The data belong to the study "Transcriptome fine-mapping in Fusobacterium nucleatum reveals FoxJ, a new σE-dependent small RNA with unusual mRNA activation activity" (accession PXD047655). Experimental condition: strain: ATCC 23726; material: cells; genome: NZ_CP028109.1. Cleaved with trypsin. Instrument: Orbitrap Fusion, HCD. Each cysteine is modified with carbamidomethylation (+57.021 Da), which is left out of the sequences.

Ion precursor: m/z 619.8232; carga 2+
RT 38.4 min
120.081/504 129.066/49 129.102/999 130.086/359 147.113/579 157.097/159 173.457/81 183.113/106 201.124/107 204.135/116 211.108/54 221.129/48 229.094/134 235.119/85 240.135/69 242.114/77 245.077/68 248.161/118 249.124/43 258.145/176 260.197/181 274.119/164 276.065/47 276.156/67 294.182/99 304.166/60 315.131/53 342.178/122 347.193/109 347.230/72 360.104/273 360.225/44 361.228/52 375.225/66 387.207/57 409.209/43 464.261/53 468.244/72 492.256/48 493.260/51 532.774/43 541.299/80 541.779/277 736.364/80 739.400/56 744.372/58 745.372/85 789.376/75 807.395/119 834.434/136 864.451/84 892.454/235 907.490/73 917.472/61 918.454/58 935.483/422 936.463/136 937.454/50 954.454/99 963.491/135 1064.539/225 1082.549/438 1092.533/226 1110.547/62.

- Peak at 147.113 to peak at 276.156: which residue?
  The residue matching the gap of 129.043 is glutamate (E), residue mass 129.043.

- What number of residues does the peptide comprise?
  Length: 11 residues.

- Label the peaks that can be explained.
  120.081 [imm(F)], 129.102 [a2], 130.086 [y1-NH3], 147.113 [y1], 157.097 [b2], 221.129 [int FT-CO], 249.124 [int FT], 258.145 [y2-H2O], 276.156 [y2], 304.166 [b3], 347.193 [y3], 387.207 [b4-H2O], 409.209 [y7-NH3^2+], 468.244 [y8^2+], 532.774 [y9-H2O^2+], 541.779 [y9^2+], 834.434 [y7], 892.454 [b8], 917.472 [y8-H2O], 918.454 [y8-NH3], 935.483 [y8], 963.491 [b9], 1064.539 [y9-H2O], 1082.549 [y9], 1092.533 [b10]

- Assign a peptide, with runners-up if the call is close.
  GVFTTRTEAEK
Reliability: 99%